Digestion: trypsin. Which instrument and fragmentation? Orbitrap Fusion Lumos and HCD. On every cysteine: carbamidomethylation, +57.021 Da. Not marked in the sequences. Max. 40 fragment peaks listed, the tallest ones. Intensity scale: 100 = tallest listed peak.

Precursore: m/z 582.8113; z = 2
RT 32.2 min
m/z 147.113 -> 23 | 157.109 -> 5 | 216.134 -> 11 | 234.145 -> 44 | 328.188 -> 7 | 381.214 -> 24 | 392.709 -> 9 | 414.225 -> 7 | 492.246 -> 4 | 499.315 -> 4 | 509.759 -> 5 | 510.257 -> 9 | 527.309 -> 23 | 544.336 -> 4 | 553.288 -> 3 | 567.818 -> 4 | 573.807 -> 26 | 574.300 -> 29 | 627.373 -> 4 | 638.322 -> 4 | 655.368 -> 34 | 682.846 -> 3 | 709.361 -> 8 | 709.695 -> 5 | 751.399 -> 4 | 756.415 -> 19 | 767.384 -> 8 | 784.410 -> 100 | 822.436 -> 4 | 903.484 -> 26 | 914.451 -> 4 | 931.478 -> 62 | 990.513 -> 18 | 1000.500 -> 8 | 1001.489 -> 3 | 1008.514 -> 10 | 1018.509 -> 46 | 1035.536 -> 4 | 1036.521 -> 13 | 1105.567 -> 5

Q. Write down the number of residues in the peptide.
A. The peptide is 9 residues long.

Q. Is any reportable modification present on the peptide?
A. Modifications to report: none.

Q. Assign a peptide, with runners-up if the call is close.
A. RWALQEFSK (99%)

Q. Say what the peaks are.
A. b6+ = 784.41, b7+ = 931.48, b8+ = 1018.51, y2+ = 234.15, b5+ = 655.37, precursor-NH3++ = 574.30, a7+ = 903.48, precursor-H2O++ = 573.81, y3+ = 381.21, b4+ = 527.31, y1+ = 147.11, a6+ = 756.42, y8-H2O+ = 990.51, y2-H2O+ = 216.13, y8+ = 1008.51, y4+ = 510.26, b6++ = 392.71, b8-H2O+ = 1000.50, b6-NH3+ = 767.38, b5++ = 328.19, b3+ = 414.23, b8++ = 509.76, b7-NH3+ = 914.45, a5+ = 627.37, y7+ = 822.44, a4+ = 499.32, y6+ = 751.40, y4-H2O+ = 492.25, b8-NH3+ = 1001.49

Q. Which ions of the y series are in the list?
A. y1, y2, y3, y4, y6, y7 and y8.

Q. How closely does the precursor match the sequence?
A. m/z (calc) = 582.8116; error = -0.6 ppm.

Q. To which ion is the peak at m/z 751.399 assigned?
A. m/z 751.399: y6+, the last 6 residues (LQEFSK), charge 1+.